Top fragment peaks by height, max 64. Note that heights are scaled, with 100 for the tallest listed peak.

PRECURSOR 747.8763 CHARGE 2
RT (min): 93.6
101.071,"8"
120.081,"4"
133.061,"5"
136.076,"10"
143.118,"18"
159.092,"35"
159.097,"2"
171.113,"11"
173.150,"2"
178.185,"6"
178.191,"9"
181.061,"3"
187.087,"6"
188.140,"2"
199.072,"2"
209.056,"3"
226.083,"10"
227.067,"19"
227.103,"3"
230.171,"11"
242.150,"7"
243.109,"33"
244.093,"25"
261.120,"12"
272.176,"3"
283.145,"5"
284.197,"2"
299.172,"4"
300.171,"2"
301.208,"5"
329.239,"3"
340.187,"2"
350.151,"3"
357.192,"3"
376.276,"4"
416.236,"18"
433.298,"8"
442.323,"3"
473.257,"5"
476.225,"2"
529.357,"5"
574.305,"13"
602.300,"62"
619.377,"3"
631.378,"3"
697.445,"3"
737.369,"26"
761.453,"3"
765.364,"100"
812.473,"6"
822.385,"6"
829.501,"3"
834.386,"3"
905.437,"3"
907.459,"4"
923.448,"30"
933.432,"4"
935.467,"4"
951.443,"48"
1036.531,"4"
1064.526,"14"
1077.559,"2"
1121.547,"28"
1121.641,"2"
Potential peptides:
1. (+229.16)-ADGEYWLGLQN [0.99]
Molecular formula: C65[13C]4H100N15[15N]O21 | Theoretical neutral mass: 1493.7353 Da | Protein: Microfibril-associated glycoprotein 4 (MFAP4, P55083) | Order not fixed by the main ion series: none
Assigned peaks: 101.07 (imm(Q)) | 133.06 (y1) | 136.08 (imm(Y)) | 143.12 (internal LG-28) | 159.09 (imm(W)) | 171.11 (internal LG) | 230.17 (tag ion) | 242.15 (internal LQ) | 243.11 (y2-18) | 244.09 (y2-17) | 261.12 (y2) | 272.18 (internal WL-28) | 284.20 (internal LGL) | 299.17 (internal GLQ) | 300.17 (internal WL) | 301.21 (b1) | 350.15 (internal YW) | 357.19 (internal WLG) | 416.24 (b2) | 473.26 (b3) | 574.31 (a4) | 602.30 (b4) | 737.37 (a5) | 765.36 (b5) | 923.45 (a6) | 933.43 (b6-18) | 951.44 (b6) | 1036.53 (a7) | 1064.53 (b7) | 1121.55 (b8)

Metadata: Species sampled: Homo sapiens. The proteins underwent trypsin digestion. Acquisition details: instrument Q Exactive, fragmentation HCD.